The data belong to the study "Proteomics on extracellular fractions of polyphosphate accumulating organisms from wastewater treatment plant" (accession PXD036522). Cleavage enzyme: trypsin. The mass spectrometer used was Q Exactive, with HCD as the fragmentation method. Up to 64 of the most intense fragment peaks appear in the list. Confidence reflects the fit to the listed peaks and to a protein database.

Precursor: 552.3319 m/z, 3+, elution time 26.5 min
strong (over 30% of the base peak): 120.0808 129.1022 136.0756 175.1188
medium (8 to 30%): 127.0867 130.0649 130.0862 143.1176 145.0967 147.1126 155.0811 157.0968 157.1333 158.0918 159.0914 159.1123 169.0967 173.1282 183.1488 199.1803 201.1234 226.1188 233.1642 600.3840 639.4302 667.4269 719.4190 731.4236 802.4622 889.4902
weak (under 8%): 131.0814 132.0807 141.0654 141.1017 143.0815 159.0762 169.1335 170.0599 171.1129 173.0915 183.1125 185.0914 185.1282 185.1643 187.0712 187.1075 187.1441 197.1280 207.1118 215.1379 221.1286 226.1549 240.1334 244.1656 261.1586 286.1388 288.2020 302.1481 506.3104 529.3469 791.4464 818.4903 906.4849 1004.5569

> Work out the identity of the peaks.
m/z 175.1188: y1
m/z 288.2020: y2
m/z 529.3469: y4
m/z 600.3840: y5
m/z 731.4236: y6
m/z 802.4622: y7
m/z 889.4902: y8
m/z 667.4269: b6
m/z 158.0918: y1-NH3
m/z 639.4302: a6

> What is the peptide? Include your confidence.
KRVPSVVSAMAQIIR (0.99)

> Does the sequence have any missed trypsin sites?
Missed sites: 2, after K1 and R2.

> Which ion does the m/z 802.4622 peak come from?
What appears at m/z 802.4622 is y7, namely the last 7 residues (AMAQIIR), charge 1+.

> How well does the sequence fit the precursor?
Against the calculated m/z of 552.3310, the error is +1.6 ppm.

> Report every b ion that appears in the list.
b6.